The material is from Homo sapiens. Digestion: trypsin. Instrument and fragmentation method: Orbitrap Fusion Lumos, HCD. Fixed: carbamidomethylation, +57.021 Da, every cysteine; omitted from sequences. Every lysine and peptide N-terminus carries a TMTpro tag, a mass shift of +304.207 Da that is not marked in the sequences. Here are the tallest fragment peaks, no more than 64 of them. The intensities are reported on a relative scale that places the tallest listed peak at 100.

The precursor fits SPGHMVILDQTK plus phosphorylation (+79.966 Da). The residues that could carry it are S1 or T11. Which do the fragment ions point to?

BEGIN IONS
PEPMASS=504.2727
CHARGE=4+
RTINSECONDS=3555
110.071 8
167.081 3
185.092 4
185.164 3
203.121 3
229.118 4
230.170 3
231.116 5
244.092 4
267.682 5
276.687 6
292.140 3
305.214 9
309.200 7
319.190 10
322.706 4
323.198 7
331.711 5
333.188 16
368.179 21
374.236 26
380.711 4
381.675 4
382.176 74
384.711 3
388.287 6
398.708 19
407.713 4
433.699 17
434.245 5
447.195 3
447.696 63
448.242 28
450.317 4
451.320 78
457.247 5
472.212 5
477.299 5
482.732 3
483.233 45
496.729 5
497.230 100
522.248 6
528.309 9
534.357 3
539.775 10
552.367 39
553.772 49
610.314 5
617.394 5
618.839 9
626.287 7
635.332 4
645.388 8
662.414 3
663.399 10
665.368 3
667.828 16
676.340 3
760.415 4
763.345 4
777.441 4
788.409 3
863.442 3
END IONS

The evidence from b_4++ at 382.176, b_5++ at 447.696 and b_6++ at 497.230 fits S1 and not T11. The modification lies on S1, hence S[Phospho]PGHMVILDQTK.

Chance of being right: 99%
Fragment matches: [(110.071, "immonium H"), (203.121, "internal-MV-CO"), (229.118, "internal-LD"), (231.116, "internal-MV"), (244.092, "internal-DQ"), (267.682, "y_2-H2O++"), (276.687, "y_2++"), (292.140, "internal-PGH"), (305.214, "cleaved tag"), (331.711, "y_3-H2O++"), (333.188, "b_4-H3PO4++"), (382.176, "b_4++"), (398.708, "b_5-H3PO4++"), (447.696, "b_5++"), (448.242, "b_6-H3PO4++"), (451.320, "y_1"), (472.212, "b_1"), (497.230, "b_6++"), (522.248, "internal-PGHMV"), (528.309, "b_3-H3PO4"), (534.357, "y_2-H2O"), (552.367, "y_2"), (553.772, "b_7++"), (610.314, "b_8++"), (618.839, "b_9-H3PO4++"), (626.287, "b_3"), (635.332, "internal-PGHMVI"), (662.414, "y_3-H2O"), (663.399, "y_3-NH3"), (665.368, "b_4-H3PO4"), (667.828, "b_9++"), (763.345, "b_4"), (777.441, "y_4-H2O")]